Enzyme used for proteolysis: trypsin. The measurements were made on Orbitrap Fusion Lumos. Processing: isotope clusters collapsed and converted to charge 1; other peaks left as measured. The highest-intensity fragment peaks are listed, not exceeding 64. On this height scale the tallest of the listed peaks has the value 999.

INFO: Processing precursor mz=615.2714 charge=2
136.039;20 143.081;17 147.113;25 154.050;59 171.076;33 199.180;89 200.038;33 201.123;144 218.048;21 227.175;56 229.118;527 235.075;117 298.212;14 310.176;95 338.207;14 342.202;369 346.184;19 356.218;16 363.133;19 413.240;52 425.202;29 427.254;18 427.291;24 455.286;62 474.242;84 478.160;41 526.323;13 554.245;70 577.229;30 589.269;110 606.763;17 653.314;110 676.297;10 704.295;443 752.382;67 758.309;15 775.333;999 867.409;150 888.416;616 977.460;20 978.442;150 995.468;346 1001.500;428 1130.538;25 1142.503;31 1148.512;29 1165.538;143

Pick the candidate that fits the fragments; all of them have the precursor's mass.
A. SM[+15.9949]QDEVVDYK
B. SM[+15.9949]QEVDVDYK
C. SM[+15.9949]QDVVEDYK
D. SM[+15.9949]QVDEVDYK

Option C. Matched b and y ions: 10 for A, 8 for B, 14 for C and 10 for D.

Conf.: very strong
Annotation:
147.11	y1
171.08	b2-CH4SO
235.08	b2
310.18	y2
363.13	b3
425.20	y3
478.16	b4
554.25	y4
577.23	b5
606.76	p-NH3^2
653.31	y5
676.30	b6
752.38	y6
867.41	y7
977.46	y8-H2O
978.44	y8-NH3
995.47	y8
1142.50	y9